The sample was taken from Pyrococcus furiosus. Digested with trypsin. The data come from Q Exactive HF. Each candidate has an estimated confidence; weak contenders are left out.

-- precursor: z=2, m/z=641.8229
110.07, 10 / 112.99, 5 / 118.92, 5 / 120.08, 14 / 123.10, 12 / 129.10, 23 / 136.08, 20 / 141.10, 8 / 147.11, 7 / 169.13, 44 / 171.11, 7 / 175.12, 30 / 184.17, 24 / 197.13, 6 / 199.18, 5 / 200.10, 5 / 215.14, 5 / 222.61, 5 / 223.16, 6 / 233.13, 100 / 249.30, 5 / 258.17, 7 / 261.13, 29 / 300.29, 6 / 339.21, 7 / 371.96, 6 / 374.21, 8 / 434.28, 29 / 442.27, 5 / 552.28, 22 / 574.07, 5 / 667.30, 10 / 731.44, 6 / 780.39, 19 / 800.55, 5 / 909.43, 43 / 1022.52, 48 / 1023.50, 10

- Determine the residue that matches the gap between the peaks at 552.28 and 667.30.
  Subtraction gives 115.02, which matches the residue mass of aspartate (D) (115.03).

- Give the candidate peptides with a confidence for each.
  M[Oxidation]IIELDEFTR (prob. 99%)

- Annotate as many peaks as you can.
  m/z 175.12: y1
m/z 552.28: y4
m/z 667.30: y5
m/z 780.39: y6
m/z 909.43: y7
m/z 1022.52: y8
m/z 261.13: b2
m/z 374.21: b3
m/z 197.13: b2-64
m/z 233.13: a2
m/z 120.08: imm F

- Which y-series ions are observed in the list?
  y1, y4, y5, y6, y7 and y8.

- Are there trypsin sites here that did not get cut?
  None present.

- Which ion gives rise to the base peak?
  m/z 233.13 is due to a2, that is, the first 2 residues (MI), charge 1+, minus CO.